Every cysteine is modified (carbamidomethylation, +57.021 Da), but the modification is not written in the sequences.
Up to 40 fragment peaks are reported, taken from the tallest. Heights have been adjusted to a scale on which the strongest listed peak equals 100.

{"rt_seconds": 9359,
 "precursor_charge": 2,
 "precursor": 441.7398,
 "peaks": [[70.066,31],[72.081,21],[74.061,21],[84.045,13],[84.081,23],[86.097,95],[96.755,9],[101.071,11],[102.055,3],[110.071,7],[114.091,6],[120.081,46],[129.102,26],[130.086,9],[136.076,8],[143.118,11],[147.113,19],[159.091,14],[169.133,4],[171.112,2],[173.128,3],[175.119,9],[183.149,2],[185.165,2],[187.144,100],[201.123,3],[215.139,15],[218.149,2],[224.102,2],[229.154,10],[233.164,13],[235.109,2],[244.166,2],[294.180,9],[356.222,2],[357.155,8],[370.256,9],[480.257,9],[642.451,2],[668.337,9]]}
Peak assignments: 147.113 [y1], 294.180 [y2], 480.257 [y3], 668.337 [y5], 215.139 [b2], 129.102 [y1-H2O], 130.086 [y1-NH3], 74.061 [a1], 187.144 [a2], 173.128 [internal LS-CO], 201.123 [internal LS], 84.081 [K-NH3 immonium], 86.097 [L/I immonium], 120.081 [F immonium], 159.091 [W immonium]
What it could be:
1. TLSTWFK | 80%
2. other | 20%
Measured neutral mass: 881.465 Da

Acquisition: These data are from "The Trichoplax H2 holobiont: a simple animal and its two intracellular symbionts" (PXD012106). This one is from Trichoplax sp. H2. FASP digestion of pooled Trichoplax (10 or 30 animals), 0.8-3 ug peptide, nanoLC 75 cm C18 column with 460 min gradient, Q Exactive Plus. Sample details: material: whole animals. Peptides were produced with trypsin as the protease. Precursor fragmentation: HCD.